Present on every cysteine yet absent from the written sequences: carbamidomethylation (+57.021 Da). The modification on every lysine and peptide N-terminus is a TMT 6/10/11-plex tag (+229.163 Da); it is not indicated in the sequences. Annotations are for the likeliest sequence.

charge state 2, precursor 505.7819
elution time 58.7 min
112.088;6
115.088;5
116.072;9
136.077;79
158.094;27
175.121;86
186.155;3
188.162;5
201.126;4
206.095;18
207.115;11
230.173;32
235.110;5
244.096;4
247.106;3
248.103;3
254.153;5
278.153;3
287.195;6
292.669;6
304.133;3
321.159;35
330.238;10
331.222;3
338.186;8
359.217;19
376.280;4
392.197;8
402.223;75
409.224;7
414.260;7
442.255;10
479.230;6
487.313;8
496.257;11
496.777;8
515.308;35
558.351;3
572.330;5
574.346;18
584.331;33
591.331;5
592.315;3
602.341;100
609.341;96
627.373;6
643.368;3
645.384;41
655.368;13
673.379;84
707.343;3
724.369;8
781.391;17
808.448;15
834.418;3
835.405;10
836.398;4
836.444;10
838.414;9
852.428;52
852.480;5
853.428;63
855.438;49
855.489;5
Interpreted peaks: imm. R-17 (112.088), imm. Y (136.077), y1-17 (158.094), y1 (175.121), LS internal (201.126), AY-28 internal (207.115), intact tag (230.173), AY internal (235.110), b1 (287.195), y2-17 (321.159), y2 (338.186), y3-17 (392.197), b2 (402.223), y3 (409.224), y4-17 (479.230), a3 (487.313), y4 (496.257), precursor-18(2+) (496.777), b3 (515.308), a4 (574.346), b4-18 (584.331), y5-18 (591.331), y5-17 (592.315), b4 (602.341), y5 (609.341), a5 (645.384), b5-18 (655.368), b5 (673.379), y6-17 (707.343), y6 (724.369), a6 (808.448), b6 (836.444)
Top candidate: GDLSAYR - 99%
Modified residues: only the fixed ones
Chemical formula: C41[13C]4H72N11[15N]O14
Precursor error: +9.6 ppm
Intensity explained: 72%
Observed mass: 1009.549 Da

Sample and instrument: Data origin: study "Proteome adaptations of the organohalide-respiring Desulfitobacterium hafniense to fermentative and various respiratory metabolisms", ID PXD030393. The origin of the sample is Desulfitobacterium hafniense DCB-2. Desulfitobacterium hafniense strain DCB-2 was grown in six conditions (pyruvate fermentation and five respiratory combinations of electron donors: pyruvate, lactate, H2; and acceptors: fumarate, the organohalide 3-chloro-4-hydroxyphenylacetate) to identify proteins linked to each energy metabolism. Triplicate cultures (18 samples) were split over two TMT10plex sets with a pooled bridge channel, each set fractionated into 12 OFF-Gel fractions. The sample: strain: DCB-2; material: cells; extract: OFF-Gel peptide fraction; fraction: 07. Proteins were proteolysed with trypsin. Run on Orbitrap Fusion Lumos, fragmented with HCD.